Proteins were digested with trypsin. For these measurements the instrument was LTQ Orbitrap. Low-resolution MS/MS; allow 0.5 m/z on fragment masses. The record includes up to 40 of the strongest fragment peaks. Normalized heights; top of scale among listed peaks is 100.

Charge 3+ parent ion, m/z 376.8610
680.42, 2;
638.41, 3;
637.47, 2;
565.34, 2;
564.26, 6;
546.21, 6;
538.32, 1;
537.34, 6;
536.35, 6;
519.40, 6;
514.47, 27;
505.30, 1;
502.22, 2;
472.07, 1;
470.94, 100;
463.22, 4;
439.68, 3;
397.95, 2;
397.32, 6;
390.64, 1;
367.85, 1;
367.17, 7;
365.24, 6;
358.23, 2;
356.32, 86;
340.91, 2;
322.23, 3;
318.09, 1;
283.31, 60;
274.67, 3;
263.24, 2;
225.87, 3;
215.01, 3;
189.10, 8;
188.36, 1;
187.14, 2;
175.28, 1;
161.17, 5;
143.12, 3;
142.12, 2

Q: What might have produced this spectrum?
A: {"TSFLDDKFR": "99%"}

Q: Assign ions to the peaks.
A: 322.23 is y2, 283.31 is y4++, 397.32 is y6++, 470.94 is y7++, 514.47 is y8++, 189.10 is b2, 564.26 is b5, 161.17 is a2